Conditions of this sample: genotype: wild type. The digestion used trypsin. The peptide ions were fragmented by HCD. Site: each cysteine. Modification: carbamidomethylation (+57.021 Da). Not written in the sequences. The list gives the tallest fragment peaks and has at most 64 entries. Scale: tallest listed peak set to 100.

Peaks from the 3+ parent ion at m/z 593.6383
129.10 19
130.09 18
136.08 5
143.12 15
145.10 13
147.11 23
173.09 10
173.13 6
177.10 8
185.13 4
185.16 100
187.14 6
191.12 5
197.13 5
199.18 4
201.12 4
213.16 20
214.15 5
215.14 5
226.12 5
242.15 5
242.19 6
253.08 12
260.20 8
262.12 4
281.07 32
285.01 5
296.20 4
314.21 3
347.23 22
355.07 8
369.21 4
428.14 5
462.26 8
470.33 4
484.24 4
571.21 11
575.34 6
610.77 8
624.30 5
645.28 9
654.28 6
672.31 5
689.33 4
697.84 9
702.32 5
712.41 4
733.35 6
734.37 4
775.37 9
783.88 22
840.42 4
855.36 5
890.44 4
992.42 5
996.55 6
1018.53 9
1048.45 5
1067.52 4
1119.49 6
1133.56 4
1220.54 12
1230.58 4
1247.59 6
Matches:
1. VITAFNDGLNHLDSLK, carrying a sodium ion in place of a proton (+21.982 Da) at an undetermined site, probability 90%
Observed mass: 1777.893 Da
Matched peaks: 185.16 is a2 | 147.11 is y1 | 347.23 is y3 | 783.88 is y14 2+ | 213.16 is b2 | 129.10 is y1-H2O | 130.09 is y1-NH3 | 145.10 is int TA-CO | 173.09 is int TA | 775.37 is y14-NH3 2+ | 697.84 is y12 2+ | 260.20 is y2 | 462.26 is y4 | 242.19 is y2-H2O | 1247.59 is y11 | 733.35 is y13 2+ | 187.14 is int IT-CO | 575.34 is y5 | 996.55 is y9 | 173.13 is int SL-CO | 215.14 is int IT | 197.13 is int IT-H2O | 624.30 is y11 2+ | 201.12 is int SL | 1133.56 is y10 | 689.33 is y12-NH3 2+ | 262.12 is int FN | 1230.58 is y11-NH3 | 712.41 is y6 | 1067.52 is b10 | 840.42 is y15 2+ | 296.20 is b3-H2O | 314.21 is b3